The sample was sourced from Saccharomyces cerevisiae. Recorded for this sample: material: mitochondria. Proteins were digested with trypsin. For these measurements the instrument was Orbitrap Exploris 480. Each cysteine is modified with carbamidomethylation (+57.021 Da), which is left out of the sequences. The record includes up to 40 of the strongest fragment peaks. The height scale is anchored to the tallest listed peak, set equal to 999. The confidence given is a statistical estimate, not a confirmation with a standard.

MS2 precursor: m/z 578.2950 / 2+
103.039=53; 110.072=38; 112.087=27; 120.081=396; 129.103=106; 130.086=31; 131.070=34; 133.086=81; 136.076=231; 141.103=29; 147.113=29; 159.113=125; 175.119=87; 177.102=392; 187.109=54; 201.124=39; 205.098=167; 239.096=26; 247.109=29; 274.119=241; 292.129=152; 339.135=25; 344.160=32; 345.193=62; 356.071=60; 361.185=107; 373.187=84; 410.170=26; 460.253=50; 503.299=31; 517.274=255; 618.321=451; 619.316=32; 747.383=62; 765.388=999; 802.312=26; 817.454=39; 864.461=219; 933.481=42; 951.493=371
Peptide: GFSVFTGVGER
Chance of being right: 0.99
Theoretical neutral mass: 1154.5720 Da; Precursor mass error: +3.0 ppm; Bonds covered: 8 of 10; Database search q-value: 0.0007; From protein: ATP synthase subunit beta, mitochondrial (ATP2, P00830); Residues: 213-223; Order not fixed by the main ion series: G1-F2, G9-E10
What each peak is:
103.039=53 (?); 110.072=38 (?); 112.087=27 (imm(R-NH3)); 120.081=396 (imm(F)); 129.103=106 (?); 130.086=31 (?); 131.070=34 (?); 133.086=81 (?); 136.076=231 (?); 141.103=29 (?); 147.113=29 (?); 159.113=125 (int SV-CO); 175.119=87 (y_1); 177.102=392 (a_2); 187.109=54 (int SV); 201.124=39 (?); 205.098=167 (b_2); 239.096=26 (?); 247.109=29 (?); 274.119=241 (b_3-H2O); 292.129=152 (b_3); 339.135=25 (?); 344.160=32 (y_3-NH3); 345.193=62 (?); 356.071=60 (?); 361.185=107 (y_3); 373.187=84 (b_4-H2O); 410.170=26 (?); 460.253=50 (y_4); 503.299=31 (?); 517.274=255 (y_5); 618.321=451 (y_6); 619.316=32 (?); 747.383=62 (y_7-H2O); 765.388=999 (y_7); 802.312=26 (?); 817.454=39 (?); 864.461=219 (y_8); 933.481=42 (y_9-H2O); 951.493=371 (y_9)